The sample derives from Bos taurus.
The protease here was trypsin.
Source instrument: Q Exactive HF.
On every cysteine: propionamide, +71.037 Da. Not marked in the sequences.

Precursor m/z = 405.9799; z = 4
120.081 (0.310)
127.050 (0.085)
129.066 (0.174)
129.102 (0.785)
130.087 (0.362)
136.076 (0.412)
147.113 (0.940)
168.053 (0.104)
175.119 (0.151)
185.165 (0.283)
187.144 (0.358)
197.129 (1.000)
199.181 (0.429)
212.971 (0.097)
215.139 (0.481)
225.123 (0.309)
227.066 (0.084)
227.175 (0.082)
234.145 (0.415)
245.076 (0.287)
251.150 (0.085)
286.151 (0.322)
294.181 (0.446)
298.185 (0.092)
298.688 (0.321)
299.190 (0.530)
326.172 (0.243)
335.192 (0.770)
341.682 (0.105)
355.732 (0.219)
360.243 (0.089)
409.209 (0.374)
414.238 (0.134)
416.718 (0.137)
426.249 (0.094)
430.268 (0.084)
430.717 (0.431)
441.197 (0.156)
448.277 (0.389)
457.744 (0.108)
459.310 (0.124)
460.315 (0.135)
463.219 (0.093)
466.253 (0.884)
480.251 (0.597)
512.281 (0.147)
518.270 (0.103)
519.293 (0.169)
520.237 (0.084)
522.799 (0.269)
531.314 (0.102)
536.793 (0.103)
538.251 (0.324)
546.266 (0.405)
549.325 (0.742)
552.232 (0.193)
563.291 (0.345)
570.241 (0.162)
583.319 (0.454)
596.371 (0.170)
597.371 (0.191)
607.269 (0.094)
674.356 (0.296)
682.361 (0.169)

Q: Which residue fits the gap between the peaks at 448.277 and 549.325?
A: The match is threonine (T): gap 101.048, residue mass 101.048.

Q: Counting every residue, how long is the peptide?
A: 14 residues long.

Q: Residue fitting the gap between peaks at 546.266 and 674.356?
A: A gap of 128.090 fits lysine (K), residue mass 128.095.

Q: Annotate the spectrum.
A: y1 +K = 147.11 | y2 +S = 234.15 | y3 +T = 335.19 | y4 +L = 448.28 | y5 +T = 549.33 | b2 +RE = 286.15 | b4 +PY = 546.27 | b5 +K = 674.36 | b7++ +GE = 430.72 | b8++ +V = 480.25 | b9++ +I = 536.79 | y1-H2O = 129.10 | y1-NH3 = 130.09 | y4-H2O = 430.27 | y5-H2O = 531.31 | a4 = 518.27 | int KGEV = 414.24 | Y immonium = 136.08

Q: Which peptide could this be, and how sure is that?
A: REPYKGEVITLTSK
Probability correct: 99%

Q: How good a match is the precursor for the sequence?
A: The mass error is +1.4 ppm, as the calculated m/z is 405.9793.

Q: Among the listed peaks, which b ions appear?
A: b2, b4, b5, b7, b8 and b9.

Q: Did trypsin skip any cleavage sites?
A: Total missed: 2 (after R1 and K5).

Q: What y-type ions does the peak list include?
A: y1, y2, y3, y4 and y5.